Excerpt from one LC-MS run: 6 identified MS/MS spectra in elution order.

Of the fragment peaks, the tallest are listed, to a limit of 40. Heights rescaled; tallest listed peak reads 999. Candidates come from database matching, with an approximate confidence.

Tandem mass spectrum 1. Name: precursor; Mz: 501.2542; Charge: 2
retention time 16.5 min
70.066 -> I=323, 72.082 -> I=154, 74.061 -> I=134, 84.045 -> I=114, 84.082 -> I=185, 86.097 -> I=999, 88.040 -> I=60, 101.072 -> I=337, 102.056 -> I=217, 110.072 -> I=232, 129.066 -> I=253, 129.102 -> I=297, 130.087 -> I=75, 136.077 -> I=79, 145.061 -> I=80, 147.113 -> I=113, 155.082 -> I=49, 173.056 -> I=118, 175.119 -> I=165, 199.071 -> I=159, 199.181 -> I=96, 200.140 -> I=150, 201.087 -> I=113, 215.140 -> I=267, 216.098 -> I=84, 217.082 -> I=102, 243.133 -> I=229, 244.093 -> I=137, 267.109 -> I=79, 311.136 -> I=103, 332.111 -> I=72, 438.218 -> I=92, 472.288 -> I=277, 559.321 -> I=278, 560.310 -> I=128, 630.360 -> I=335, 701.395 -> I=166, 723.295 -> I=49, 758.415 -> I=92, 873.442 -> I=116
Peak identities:
175.12	y1
472.29	y4
559.32	y5
630.36	y6
701.40	y7
758.42	y8
873.44	y9
129.07	b2
244.09	b3
101.07	a2
216.10	a3
145.06	int. DG-CO
173.06	int. DG
70.07	imm. P
86.10	imm. L/I
88.04	imm. D
Proposed peptide: GADGAASPSLR (prob. 99%)
Calculated monoisotopic mass: 1000.4938 Da | Mass error: +0.1 ppm | Matched intensity: 54% | Backbone bonds with an ion: 7 of 10 | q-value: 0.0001 | Source protein: Asparaginase (Pden_4244, A1B9W4) | Organism: Paracoccus denitrificans

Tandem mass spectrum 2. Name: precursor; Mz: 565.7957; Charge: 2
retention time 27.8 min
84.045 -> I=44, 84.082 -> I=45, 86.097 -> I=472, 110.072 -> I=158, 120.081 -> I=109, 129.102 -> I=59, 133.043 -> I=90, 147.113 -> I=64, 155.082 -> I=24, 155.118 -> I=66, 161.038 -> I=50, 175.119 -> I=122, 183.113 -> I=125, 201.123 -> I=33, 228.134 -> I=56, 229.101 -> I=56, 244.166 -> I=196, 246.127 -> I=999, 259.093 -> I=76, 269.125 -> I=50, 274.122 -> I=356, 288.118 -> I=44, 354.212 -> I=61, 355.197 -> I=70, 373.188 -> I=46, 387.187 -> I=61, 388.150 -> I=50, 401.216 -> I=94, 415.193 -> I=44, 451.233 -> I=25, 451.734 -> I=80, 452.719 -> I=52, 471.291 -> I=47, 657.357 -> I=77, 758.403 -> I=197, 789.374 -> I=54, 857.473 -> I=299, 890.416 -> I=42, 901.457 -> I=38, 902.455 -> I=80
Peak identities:
147.11	y1
244.17	y2
471.29	y4
657.36	y6
758.40	y7
857.47	y8
274.12	b2
373.19	b3
129.10	y1-H2O
354.21	y3-H2O
355.20	y3-NH3
133.04	a1
246.13	a2
183.11	int. VT-H2O
201.12	int. VT
228.13	int. VQ
288.12	int. TGE
387.19	int. VTGE
84.05	imm. E-H2O
84.08	imm. K-NH3
86.10	imm. L/I
Proposed peptide: C[+57.0215]IVTGEVQPK (prob. 98%)
Calculated monoisotopic mass: 1129.5801 Da | Mass error: -2.9 ppm | Matched intensity: 73% | Backbone bonds with an ion: 6 of 9 | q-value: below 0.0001 | Source protein: YlxR domain-containing protein (Pden_2593, A1B586) | Organism: Paracoccus denitrificans

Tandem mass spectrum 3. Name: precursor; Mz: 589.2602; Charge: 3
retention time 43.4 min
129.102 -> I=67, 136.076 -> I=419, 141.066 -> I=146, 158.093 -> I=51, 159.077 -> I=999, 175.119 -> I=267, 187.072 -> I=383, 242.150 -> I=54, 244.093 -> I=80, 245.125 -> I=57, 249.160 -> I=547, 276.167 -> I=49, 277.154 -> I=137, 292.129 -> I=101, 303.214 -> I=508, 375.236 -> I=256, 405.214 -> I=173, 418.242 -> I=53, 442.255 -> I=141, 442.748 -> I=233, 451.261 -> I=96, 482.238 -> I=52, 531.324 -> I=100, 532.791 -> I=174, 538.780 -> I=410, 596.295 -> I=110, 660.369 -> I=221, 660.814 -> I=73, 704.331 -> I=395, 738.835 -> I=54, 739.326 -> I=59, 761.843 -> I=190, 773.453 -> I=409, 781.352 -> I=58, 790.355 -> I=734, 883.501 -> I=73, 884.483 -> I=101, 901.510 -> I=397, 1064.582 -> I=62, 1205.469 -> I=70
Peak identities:
175.12	y1
375.24	y3
482.24	y8²⁺
538.78	y9²⁺
596.30	y10²⁺
660.81	y11²⁺
704.33	y12²⁺
761.84	y13²⁺
790.36	y14²⁺
187.07	b2
244.09	b3
158.09	y1-NH3
245.13	y2-NH3
781.35	y14-H2O²⁺
159.08	a2
Proposed peptide: DAGDSEDLRGMEDISR (prob. 99%)
Calculated monoisotopic mass: 1764.7585 Da | Mass error: +0.2 ppm | Matched intensity: 48% | Backbone bonds with an ion: 9 of 15 | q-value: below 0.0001 | Source protein: MltA-interacting MipA family protein (Pden_1748, A1B2V1) | Organism: Paracoccus denitrificans

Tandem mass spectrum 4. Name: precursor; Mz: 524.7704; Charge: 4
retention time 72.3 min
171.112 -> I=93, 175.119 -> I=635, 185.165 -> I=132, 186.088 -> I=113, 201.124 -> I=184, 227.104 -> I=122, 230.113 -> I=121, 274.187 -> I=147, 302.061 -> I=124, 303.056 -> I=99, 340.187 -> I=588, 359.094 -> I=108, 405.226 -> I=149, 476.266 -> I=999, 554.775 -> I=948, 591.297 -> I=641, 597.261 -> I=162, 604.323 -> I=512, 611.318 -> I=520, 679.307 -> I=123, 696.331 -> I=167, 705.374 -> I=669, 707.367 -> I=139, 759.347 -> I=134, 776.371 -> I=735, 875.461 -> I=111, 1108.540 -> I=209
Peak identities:
175.12	y1
274.19	y2
405.23	y3
476.27	y4
591.30	y5
776.37	y7
1108.54	b9
554.78	b9²⁺
611.32	b10²⁺
759.35	y7-NH3
186.09	int. GQ
227.10	int. PE
Proposed peptide: KYRPETFADLVGQDAMVR (prob. 90%)
Calculated monoisotopic mass: 2095.0521 Da | Mass error: +0.2 ppm | Matched intensity: 62% | Backbone bonds with an ion: 8 of 17 | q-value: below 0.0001 | Source protein: DNA polymerase III subunit gamma/tau (dnaX, A1B872) | Organism: Paracoccus denitrificans
Likely interfering peptide: NPENAAVAVTQGIMR, charge 3, m/z 524.27; its peaks: b6 597.26, y5 604.32, b7 696.33, y6 705.37

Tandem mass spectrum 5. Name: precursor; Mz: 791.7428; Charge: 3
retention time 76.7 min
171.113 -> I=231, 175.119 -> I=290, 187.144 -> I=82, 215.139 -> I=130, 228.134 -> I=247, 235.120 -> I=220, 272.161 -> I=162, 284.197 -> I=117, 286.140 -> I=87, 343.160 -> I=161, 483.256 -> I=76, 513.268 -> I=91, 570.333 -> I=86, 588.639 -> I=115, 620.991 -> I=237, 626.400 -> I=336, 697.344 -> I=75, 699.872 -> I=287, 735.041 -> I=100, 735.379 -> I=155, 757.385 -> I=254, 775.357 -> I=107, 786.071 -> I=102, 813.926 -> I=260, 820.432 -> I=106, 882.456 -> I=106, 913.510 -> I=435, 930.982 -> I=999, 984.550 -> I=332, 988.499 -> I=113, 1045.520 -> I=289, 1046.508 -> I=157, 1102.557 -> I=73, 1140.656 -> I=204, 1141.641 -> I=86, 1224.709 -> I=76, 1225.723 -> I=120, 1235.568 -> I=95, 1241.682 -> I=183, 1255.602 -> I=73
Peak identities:
175.12	y1
626.40	y6
570.33	y10²⁺
699.87	y13²⁺
757.39	y14²⁺
813.93	y15²⁺
882.46	y16²⁺
930.98	y17²⁺
988.50	y18²⁺
1045.52	y19²⁺
697.34	y19³⁺
735.04	y20³⁺
171.11	b2
284.20	b3
513.27	b5
786.07	prec-NH3³⁺
228.13	int. IN
235.12	int. PH
286.14	int. LDG
343.16	int. IND
735.38	y20³⁺ M+1
Proposed peptide: GLINDPHLDGSDRIEDGLPLAR (prob. 99%)
Calculated monoisotopic mass: 2372.2084 Da | Mass error: -0.8 ppm | Matched intensity: 62% | Backbone bonds with an ion: 11 of 21 | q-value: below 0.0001 | Source protein: Phospho-2-dehydro-3-deoxyheptonate aldolase (Pden_4791, A1BBF8) | Organism: Paracoccus denitrificans
Likely interfering peptide: SALATGVAPEGLAGLTR, charge 2, m/z 792.44; its peaks: b3 272.16, y9 913.51, y10 984.55, y13 1241.68

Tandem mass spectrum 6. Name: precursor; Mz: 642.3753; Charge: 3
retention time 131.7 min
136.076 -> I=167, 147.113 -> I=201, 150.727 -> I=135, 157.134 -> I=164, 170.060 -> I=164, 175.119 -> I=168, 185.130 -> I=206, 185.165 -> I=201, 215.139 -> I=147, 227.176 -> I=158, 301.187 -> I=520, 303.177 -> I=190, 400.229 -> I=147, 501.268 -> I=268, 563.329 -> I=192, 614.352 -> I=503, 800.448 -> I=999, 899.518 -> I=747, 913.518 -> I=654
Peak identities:
147.11	y1
301.19	y3
501.27	y5
614.35	y6
800.45	y8
899.52	y9
913.52	b8
563.33	b10²⁺
157.13	int. LA-CO
185.13	int. LA
227.18	int. LL
Proposed peptide: IGDKWSLLIVSVLAEGPK (prob. 90%)
Calculated monoisotopic mass: 1924.1033 Da | Mass error: +0.4 ppm | Matched intensity: 78% | Backbone bonds with an ion: 7 of 17 | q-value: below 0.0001 | Source protein: Transcriptional regulator, HxlR family (Pden_4164, A1B9N4) | Organism: Paracoccus denitrificans

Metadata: Sample species: Paracoccus denitrificans PD1222. The protease used was trypsin. These spectra were measured on Q Exactive.